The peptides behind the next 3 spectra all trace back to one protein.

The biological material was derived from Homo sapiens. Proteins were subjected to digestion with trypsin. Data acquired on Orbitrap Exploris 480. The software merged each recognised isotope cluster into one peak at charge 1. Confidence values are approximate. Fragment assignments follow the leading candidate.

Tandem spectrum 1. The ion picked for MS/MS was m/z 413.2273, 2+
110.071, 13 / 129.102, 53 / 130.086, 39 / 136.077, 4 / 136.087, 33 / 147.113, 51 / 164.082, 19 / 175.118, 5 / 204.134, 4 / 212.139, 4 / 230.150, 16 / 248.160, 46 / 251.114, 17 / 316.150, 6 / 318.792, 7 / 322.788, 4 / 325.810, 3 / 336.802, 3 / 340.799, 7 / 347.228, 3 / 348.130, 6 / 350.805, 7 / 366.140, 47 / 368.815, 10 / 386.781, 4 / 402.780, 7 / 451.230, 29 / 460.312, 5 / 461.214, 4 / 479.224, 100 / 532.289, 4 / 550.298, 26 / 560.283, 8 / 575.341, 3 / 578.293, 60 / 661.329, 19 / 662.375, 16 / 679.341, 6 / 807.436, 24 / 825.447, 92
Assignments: 147.113 = y1+ +K; 248.160 = y2+ +T; 347.228 = y3+ +V; 460.312 = y4+ +L; 575.341 = y5+ +D; 662.375 = y6+ +S; 164.082 = b1+ +(+26.02)-H; 251.114 = b2+ +S; 366.140 = b3+ +D; 479.224 = b4+ +L; 578.293 = b5+ +V; 679.341 = b6+ +T; 129.102 = y1-H2O+; 130.086 = y1-NH3+; 230.150 = y2-H2O+; 348.130 = b3-H2O+; 461.214 = b4-H2O+; 560.283 = b5-H2O+; 661.329 = b6-H2O+; 136.087 = a1+; 451.230 = a4+; 550.298 = a5+; 825.447 = parent+; 316.150 = internal SDL; 110.071 = Imm-H
Peptide call: (+26.02)-HSDLVTK (85%)

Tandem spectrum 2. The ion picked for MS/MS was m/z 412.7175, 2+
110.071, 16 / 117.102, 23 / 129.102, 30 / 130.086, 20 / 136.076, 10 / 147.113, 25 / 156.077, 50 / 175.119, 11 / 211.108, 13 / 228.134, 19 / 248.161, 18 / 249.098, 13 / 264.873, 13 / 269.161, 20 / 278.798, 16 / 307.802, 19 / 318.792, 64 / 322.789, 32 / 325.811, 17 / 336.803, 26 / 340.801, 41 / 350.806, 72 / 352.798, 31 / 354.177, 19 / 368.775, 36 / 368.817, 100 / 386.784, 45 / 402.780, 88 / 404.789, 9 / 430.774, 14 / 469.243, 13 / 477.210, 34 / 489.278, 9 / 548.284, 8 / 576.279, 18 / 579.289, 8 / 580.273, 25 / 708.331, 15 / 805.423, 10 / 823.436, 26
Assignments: 156.077 = y1+ +H; 269.161 = y2+ +L; 469.243 = y4+ +AE; 228.134 = b2+ +VQ; 579.289 = y5-H2O+; 580.273 = y5-NH3+; 708.331 = y6-NH3+; 354.177 = y6-H2O++; 211.108 = b2-NH3+; 110.071 = Imm-H
Peptide call: VQQAELH (98%)

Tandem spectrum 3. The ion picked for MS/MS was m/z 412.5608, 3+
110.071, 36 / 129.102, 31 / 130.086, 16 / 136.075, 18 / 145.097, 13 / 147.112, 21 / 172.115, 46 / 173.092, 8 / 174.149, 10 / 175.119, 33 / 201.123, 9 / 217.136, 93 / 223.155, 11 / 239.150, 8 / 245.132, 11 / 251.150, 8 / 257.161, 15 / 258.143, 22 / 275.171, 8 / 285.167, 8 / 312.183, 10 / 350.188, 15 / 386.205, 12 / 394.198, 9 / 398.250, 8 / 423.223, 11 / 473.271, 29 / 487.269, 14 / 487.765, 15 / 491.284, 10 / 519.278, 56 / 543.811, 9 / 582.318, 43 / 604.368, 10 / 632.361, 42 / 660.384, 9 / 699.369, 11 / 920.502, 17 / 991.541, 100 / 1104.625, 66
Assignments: 147.112 = y1+ +K; 275.171 = y2+ +Q; 473.271 = y4+ +PT; 920.502 = y8+; 991.541 = y9+ +A; 1104.625 = y10+ +L; 245.132 = b2+ +ML; 129.102 = y1-H2O+; 130.086 = y1-NH3+; 257.161 = y2-H2O+; 258.143 = y2-NH3+; 487.269 = y9-H2O++; 487.765 = y9-NH3++; 543.811 = y10-H2O++; 217.136 = a2+; 285.167 = internal AGR; 398.250 = internal LAGR; 110.071 = Imm-H
Peptide call: MLAGRPHPTQK (99%)

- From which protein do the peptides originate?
  Acetyl-CoA carboxylase 1 (ACACA, Q13085).